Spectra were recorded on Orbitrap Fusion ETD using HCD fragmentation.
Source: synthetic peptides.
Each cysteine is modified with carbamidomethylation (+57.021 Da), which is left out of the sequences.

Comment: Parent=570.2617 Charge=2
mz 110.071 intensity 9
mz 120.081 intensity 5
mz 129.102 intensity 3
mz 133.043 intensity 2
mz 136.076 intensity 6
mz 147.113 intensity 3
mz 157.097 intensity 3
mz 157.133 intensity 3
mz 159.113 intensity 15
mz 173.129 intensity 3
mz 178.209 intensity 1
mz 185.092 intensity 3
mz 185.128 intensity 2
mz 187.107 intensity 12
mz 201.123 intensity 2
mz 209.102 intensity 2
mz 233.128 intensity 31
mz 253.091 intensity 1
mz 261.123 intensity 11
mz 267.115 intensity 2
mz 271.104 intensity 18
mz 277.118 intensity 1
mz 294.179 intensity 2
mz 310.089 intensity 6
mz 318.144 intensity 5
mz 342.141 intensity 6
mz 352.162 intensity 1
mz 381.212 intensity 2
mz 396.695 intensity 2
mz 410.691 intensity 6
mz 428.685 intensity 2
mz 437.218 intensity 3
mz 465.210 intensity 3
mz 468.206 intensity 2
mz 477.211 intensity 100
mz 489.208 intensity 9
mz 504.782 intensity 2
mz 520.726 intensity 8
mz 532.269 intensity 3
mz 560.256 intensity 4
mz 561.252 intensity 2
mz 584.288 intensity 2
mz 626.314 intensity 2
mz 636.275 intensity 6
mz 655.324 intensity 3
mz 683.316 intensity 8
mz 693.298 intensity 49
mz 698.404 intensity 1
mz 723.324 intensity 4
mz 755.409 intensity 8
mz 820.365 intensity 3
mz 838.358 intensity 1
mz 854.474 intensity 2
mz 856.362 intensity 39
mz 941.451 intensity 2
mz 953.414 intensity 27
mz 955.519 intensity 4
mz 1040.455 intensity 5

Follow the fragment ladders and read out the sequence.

With a charge of 2+, the precursor at m/z 570.2617 amounts to 1138.509 Da as a neutral molecule.

Reading the y ions from the C-terminus, with water plus a proton (19.018) as the start:
y2 271.104: +252.086 = tentatively D + H, order unknown
y3 342.141: +71.037 = A
y4 489.208: +147.067 = F
y5 636.275: +147.067 = F
y6 693.298: +57.023 = G
y7 856.362: +163.064 = Y
y8 953.414: +97.052 = P
y9 1040.455: +87.041 = S
Subtract the last y ion from the whole peptide (MH+): 99.06 = V

Putting the steps together: VSPYGFFA(252.086 Da). This is not a full sequence.

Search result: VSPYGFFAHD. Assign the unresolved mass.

Gap 252.086 -> HD (252.086)
The whole peptide comes to 1138.508 Da, against 1138.509 measured.

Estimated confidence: firm, 99%
Ions assigned: [(110.071, "Imm-H"), (120.081, "Imm-F"), (136.076, "Imm-Y"), (157.097, "internal SP-CO"), (159.113, "a2"), (185.092, "internal SP"), (187.107, "b2"), (209.102, "internal AH"), (233.128, "internal PY-CO"), (253.091, "y2-H2O"), (261.123, "internal PY"), (271.104, "y2"), (318.144, "internal PYG"), (342.141, "y3"), (352.162, "internal GFF"), (428.685, "y7²⁺"), (465.210, "internal PYGF"), (468.206, "y8-H2O²⁺"), (477.211, "y8²⁺"), (489.208, "y4"), (520.726, "y9²⁺"), (561.252, "p-H2O²⁺"), (636.275, "y5"), (683.316, "internal PYGFFA"), (693.298, "y6"), (838.358, "y7-H2O"), (856.362, "y7"), (953.414, "y8"), (1040.455, "y9")]